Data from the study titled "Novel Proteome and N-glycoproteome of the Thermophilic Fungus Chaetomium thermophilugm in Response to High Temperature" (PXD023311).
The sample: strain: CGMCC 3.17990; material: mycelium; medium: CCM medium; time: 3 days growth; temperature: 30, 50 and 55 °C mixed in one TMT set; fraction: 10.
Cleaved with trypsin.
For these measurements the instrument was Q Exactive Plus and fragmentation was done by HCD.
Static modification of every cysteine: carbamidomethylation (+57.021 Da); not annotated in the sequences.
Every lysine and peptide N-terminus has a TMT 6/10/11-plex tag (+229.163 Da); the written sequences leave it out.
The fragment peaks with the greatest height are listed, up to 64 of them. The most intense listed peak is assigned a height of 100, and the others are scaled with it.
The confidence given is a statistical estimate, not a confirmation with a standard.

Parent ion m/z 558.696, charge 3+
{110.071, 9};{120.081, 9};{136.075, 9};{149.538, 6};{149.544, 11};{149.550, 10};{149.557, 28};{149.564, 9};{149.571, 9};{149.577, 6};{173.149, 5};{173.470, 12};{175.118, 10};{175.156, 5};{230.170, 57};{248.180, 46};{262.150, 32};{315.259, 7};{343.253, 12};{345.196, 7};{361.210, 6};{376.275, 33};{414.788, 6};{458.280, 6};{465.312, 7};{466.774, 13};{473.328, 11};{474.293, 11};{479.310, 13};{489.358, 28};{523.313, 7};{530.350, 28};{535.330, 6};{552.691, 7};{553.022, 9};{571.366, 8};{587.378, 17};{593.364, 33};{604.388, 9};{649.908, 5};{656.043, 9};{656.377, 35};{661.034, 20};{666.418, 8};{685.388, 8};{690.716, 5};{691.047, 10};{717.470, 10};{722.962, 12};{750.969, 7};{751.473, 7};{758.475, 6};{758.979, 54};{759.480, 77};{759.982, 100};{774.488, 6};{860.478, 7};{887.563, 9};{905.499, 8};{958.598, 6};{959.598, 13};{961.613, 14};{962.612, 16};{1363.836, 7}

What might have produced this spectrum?
LKQELDLK
Probability correct: 99%

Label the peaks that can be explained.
{"230.17": "tag ion", "315.26": "a1", "343.25": "b1", "376.28": "y1", "414.79": "b3++", "479.31": "b4++", "489.36": "y2", "552.69": "parent-H2O+++", "553.02": "parent-NH3+++", "593.36": "b6++", "604.39": "y3", "649.91": "b7++", "666.42": "y7++", "717.47": "y4"}

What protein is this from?
Structural maintenance of chromosomes protein (CTHT_0033000, G0S5H7, Chaetomium thermophilum), residues 717 to 724.

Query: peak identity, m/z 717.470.
m/z 717.470 is y4: the last 4 residues (LDLK), charge 1+.

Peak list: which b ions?
b1, b3, b4, b6 and b7.